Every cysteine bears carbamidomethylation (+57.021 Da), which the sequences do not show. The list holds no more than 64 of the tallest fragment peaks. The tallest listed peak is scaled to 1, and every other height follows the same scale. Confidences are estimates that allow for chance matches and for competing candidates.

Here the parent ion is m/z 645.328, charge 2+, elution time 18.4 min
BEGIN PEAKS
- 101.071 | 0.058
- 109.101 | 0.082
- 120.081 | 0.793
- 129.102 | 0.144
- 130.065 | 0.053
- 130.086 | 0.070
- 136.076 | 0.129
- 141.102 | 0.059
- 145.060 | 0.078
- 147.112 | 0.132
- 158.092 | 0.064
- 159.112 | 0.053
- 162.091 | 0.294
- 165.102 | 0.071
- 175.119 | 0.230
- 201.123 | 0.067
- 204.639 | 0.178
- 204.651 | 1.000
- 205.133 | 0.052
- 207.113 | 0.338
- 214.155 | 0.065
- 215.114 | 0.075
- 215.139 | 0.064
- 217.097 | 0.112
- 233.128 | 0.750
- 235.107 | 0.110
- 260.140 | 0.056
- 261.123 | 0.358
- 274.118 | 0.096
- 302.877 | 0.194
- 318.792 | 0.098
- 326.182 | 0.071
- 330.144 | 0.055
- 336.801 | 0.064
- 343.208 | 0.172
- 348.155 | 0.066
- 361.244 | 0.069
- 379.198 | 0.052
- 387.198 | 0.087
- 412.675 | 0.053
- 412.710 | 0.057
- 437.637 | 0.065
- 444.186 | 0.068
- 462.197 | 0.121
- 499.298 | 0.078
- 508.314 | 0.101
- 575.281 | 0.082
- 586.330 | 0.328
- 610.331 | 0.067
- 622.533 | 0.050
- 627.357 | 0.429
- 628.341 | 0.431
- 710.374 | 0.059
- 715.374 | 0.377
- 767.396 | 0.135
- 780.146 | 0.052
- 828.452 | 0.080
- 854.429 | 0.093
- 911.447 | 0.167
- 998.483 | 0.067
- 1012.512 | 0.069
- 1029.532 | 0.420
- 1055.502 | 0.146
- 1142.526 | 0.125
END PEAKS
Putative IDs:
1. [Delta:H(2)C(2)]-YASNLESGVPAR [0.80]
Precursor neutral mass: 1288.641 Da
Identified fragments:
BEGIN PEAKS
- 101.071 | 0.058 "none"
- 109.101 | 0.082 "none"
- 120.081 | 0.793 "none"
- 129.102 | 0.144 "none"
- 130.065 | 0.053 "none"
- 130.086 | 0.070 "none"
- 136.076 | 0.129 "Y immonium"
- 141.102 | 0.059 "none"
- 145.060 | 0.078 "none"
- 147.112 | 0.132 "none"
- 158.092 | 0.064 "y1-NH3"
- 159.112 | 0.053 "none"
- 162.091 | 0.294 "a1"
- 165.102 | 0.071 "none"
- 175.119 | 0.230 "y1"
- 201.123 | 0.067 "none"
- 204.639 | 0.178 "none"
- 204.651 | 1.000 "none"
- 205.133 | 0.052 "none"
- 207.113 | 0.338 "none"
- 214.155 | 0.065 "none"
- 215.114 | 0.075 "none"
- 215.139 | 0.064 "none"
- 217.097 | 0.112 "none"
- 233.128 | 0.750 "a2"
- 235.107 | 0.110 "none"
- 260.140 | 0.056 "none"
- 261.123 | 0.358 "b2"
- 274.118 | 0.096 "none"
- 302.877 | 0.194 "none"
- 318.792 | 0.098 "none"
- 326.182 | 0.071 "y3-NH3"
- 330.144 | 0.055 "b3-H2O"
- 336.801 | 0.064 "none"
- 343.208 | 0.172 "y3"
- 348.155 | 0.066 "b3"
- 361.244 | 0.069 "none"
- 379.198 | 0.052 "none"
- 387.198 | 0.087 "none"
- 412.675 | 0.053 "none"
- 412.710 | 0.057 "none"
- 437.637 | 0.065 "none"
- 444.186 | 0.068 "b4-H2O"
- 462.197 | 0.121 "b4"
- 499.298 | 0.078 "y5"
- 508.314 | 0.101 "none"
- 575.281 | 0.082 "b5"
- 586.330 | 0.328 "y6"
- 610.331 | 0.067 "none"
- 622.533 | 0.050 "none"
- 627.357 | 0.429 "none"
- 628.341 | 0.431 "none"
- 710.374 | 0.059 "none"
- 715.374 | 0.377 "y7"
- 767.396 | 0.135 "none"
- 780.146 | 0.052 "none"
- 828.452 | 0.080 "y8"
- 854.429 | 0.093 "none"
- 911.447 | 0.167 "none"
- 998.483 | 0.067 "none"
- 1012.512 | 0.069 "y10-NH3"
- 1029.532 | 0.420 "y10"
- 1055.502 | 0.146 "none"
- 1142.526 | 0.125 "none"
END PEAKS

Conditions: Biological source: Mus musculus. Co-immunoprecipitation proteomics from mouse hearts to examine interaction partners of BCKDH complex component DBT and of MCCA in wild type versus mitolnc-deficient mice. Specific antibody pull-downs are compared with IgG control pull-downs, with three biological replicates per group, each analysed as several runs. Recorded for this sample: treatment: IgG control pull-down. Cleavage enzyme: trypsin. Instrument: Q Exactive (fragmentation by HCD).